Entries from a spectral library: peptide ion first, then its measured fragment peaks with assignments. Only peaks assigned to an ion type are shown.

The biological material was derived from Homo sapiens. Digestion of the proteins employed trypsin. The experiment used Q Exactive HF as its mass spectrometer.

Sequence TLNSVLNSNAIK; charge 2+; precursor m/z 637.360
  129.102 Th / 187 (y1-H2O+)
  130.087 Th / 68 (y1-NH3+)
  147.113 Th / 127 (y1+)
  159.113 Th / 23 (int SV-CO)
  174.087 Th / 40 (int NS-CO)
  184.072 Th / 29 (int NS-H2O)
  187.109 Th / 28 (int SV)
  187.144 Th / 999 (a2+)
  197.129 Th / 30 (b2-H2O+)
  202.082 Th / 102 (int NS)
  215.139 Th / 281 (b2+)
  228.134 Th / 45 (int LN)
  260.197 Th / 32 (y2+)
  273.119 Th / 28 (int SNA)
  283.141 Th / 53 (int NSV-H2O)
  301.151 Th / 62 (int NSV)
  315.167 Th / 23 (y6-NH3++)
  329.184 Th / 52 (b3+)
  331.233 Th / 32 (y3+)
  387.161 Th / 58 (int NSNA)
  398.205 Th / 65 (b4-H2O+)
  416.214 Th / 40 (b4+)
  445.276 Th / 32 (y4+)
  497.270 Th / 24 (b5-H2O+)
  532.309 Th / 76 (y5+)
  629.331 Th / 30 (y6-NH3+)
  646.354 Th / 173 (y6+)
  759.437 Th / 392 (y7+)
  858.509 Th / 106 (y8+)
  945.539 Th / 148 (y9+)
  1042.561 Th / 83 (y10-NH3+)
  1059.580 Th / 290 (y10+)
Assignment confidence: very high, 99%